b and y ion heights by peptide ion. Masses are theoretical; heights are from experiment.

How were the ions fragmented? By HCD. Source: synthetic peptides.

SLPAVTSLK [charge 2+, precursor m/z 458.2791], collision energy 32
147.113	12	y1
201.123	13	b2
260.197	3	y2
347.229	6	y3
358.221	100	y7++
369.213	4	b4
448.277	14	y4
547.345	26	y5
569.329	3	b6
618.382	34	y6
715.435	54	y7

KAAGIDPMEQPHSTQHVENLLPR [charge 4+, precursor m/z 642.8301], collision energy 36
110.071	100	imm H
175.119	12	y1
200.139	7	b2
272.172	21	y2
385.256	9	y3
441.282	6	b5
489.280	6	y8++
498.340	7	y4
556.309	28	b6
612.383	21	y5
647.349	8	y11++
653.362	5	b7
671.671	5	y17+++
715.879	13	y12++
732.351	6	b14++
741.425	44	y6
764.405	36	y13++
784.402	8	b8
796.380	10	b15++
840.494	26	y7
913.445	5	b9
977.553	11	y8
1007.002	7	y17++
1064.516	6	y18++
1206.659	5	y10
1293.691	17	y11

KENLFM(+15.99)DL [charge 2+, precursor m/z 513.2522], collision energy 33
132.102	68	y1
247.129	77	y2
258.145	10	b2
316.674	16	b5++
372.188	15	b3
390.191	7	b6++
394.164	29	y3
485.272	64	b4
541.233	11	y4
632.340	100	b5
779.376	19	b6
894.403	63	b7

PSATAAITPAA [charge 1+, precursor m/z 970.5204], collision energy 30
185.092	7	b2
256.129	13	b3
258.145	26	y3
357.177	26	b4
359.193	16	y4
428.214	27	b5
499.251	100	b6
612.335	45	b7
713.383	35	b8

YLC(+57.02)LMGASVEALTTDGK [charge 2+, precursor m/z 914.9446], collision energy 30
147.113	2	y1
204.134	10	y2
277.155	23	b2
319.161	6	y3
420.209	15	y4
437.185	79	b3
521.257	35	y5
550.269	17	b4
634.341	16	y6
681.310	6	b5
705.378	23	y7
809.368	3	b7
834.420	28	y8
933.489	16	y9
1020.521	48	y10
1091.558	23	y11
1148.579	100	y12
1279.620	57	y13
1392.704	23	y14
1552.734	7	y15

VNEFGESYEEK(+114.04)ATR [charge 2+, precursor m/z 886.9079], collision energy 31
175.119	12	y1
214.119	64	b2
276.167	13	y2
343.161	68	b3
347.204	24	y3
490.230	4	b4
505.749	1	y7++
547.251	3	b5
549.265	4	y8++
589.342	21	y4
613.786	3	y9++
642.297	7	y10++
676.294	3	b6
715.831	12	y11++
718.384	30	y5
763.326	3	b7
780.352	7	y12++
837.374	4	y13++
847.427	44	y6
1010.490	45	y7
1097.522	94	y8
1226.565	25	y9
1283.586	100	y10
1430.655	40	y11
1559.697	12	y12

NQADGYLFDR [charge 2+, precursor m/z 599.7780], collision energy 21
175.119	3	y1
243.109	74	b2
290.146	6	y2
314.146	21	b3
429.173	9	b4
437.214	15	y3
486.194	2	b5
542.757	7	y9++
550.298	19	y4
649.258	4	b6
713.362	5	y5
762.342	2	b7
770.383	22	y6
885.410	49	y7
956.447	100	y8

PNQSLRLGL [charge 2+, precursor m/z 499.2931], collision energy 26
132.102	6	y1
189.123	9	y2
212.103	69	b2
302.207	8	y3
340.162	31	b3
348.693	9	b6++
393.745	1	y7++
405.235	11	b7++
427.194	7	b4
433.746	21	b8++
450.767	10	y8++
458.309	22	y4
540.278	2	b5
571.393	25	y5
658.425	79	y6
696.379	9	b6
786.483	100	y7
809.463	2	b7
866.484	7	b8
900.526	93	y8

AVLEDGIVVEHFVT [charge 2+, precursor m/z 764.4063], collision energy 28
110.071	8	imm H
120.066	9	y1
171.113	100	b2
284.197	63	b3
413.239	25	b4
503.261	33	y4
528.266	34	b5
581.809	11	b11++
585.288	27	b6
632.304	31	y5
655.343	12	b12++
679.354	10	y12++
698.372	30	b7
731.372	60	y6
830.441	69	y7
943.525	11	y8
1000.546	41	y9
1115.573	70	y10
1244.616	61	y11
1309.679	15	b12
1357.700	39	y12

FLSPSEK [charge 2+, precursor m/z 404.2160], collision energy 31
147.113	12	y1
230.624	3	y4++
261.160	20	b2
274.140	1	y5++
276.155	14	y2
348.192	3	b3
363.187	19	y3
460.240	45	y4
547.272	100	y5
660.356	22	y6